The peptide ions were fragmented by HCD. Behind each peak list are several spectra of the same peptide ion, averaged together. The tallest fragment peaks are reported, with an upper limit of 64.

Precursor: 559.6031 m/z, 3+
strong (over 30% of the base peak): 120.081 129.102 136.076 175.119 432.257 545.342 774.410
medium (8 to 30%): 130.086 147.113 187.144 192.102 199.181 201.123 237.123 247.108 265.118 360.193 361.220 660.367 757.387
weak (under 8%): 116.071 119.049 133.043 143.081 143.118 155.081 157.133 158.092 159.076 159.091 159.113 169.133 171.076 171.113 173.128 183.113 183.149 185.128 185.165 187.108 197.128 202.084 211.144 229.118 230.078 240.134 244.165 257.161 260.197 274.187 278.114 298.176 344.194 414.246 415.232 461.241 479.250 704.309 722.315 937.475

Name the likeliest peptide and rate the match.
#1 YTLTC(+57.02)TYNDLASVR [almost certain]

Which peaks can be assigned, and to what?
136.076 → imm Y
432.257 → y4+
175.119 → y1+
774.410 → y7+
545.342 → y5+
361.220 → y3+
660.367 → y6+
237.123 → a2+
265.118 → b2+
201.123 → int(DL-CO)
247.108 → b2-H2O+
360.193 → b3-H2O+
230.078 → int(ND)
158.092 → y1-NH3+
157.133 → int(LA-CO)
461.241 → b4-H2O+
479.250 → b4+
722.315 → b6-H2O+
185.128 → int(LA)
274.187 → y2+
937.475 → y8+
187.108 → int(SV)
159.076 → int(AS)
257.161 → y2-NH3+
133.043 → imm C(cam)
229.118 → int(DL)
344.194 → y3-NH3+
202.084 → int(ND-CO)
414.246 → y4-H2O+
415.232 → y4-NH3+
159.113 → int(SV-CO)
278.114 → int(YN)

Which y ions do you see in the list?
y1, y2, y3, y4, y5, y6, y7 and y8.